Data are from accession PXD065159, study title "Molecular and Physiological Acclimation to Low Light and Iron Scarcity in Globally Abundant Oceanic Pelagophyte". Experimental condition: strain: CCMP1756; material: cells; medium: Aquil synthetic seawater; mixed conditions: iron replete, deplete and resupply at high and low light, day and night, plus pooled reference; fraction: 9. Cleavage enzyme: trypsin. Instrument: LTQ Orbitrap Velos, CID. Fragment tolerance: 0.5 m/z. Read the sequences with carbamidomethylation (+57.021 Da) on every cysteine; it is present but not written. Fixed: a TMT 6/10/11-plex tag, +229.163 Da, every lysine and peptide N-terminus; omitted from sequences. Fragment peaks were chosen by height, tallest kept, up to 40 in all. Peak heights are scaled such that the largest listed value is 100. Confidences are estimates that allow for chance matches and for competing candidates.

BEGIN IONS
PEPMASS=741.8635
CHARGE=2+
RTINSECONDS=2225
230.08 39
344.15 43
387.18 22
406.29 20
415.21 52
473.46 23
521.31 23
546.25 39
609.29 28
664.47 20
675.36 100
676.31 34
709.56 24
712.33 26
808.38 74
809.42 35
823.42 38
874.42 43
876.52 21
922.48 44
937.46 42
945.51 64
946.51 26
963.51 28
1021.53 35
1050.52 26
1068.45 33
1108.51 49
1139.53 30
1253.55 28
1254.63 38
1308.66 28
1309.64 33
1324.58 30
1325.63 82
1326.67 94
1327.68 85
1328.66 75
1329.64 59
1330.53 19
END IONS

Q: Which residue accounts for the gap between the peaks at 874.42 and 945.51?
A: The residue mass of alanine (A) is 71.04, which matches the gap of 71.09.

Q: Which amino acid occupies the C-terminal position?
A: Arginine [R].

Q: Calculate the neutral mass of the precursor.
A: 1481.712 Da, obtained as 2 × (m/z − 1.00728).

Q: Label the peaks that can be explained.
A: {"675.36": "b4", "808.38": "y7", "945.51": "b7", "415.21": "b2", "1108.51": "b8", "874.42": "b6", "344.15": "b1", "937.46": "y8", "546.25": "b3", "809.42": "y7 13C", "676.31": "b4 13C", "1068.45": "y9", "1139.53": "y10", "1308.66": "b10", "609.29": "y5", "946.51": "b7 13C", "1050.52": "y9-18", "521.31": "y4-17", "387.18": "a2"}

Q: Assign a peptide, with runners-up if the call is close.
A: NAMEAQAYAER (firm)

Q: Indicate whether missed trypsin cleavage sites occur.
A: None were missed.

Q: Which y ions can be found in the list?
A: y5, y7, y8, y9 and y10.

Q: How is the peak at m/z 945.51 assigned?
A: m/z 945.51 is labelled b7, which refers to the first 7 residues (NAMEAQA), charge 1+.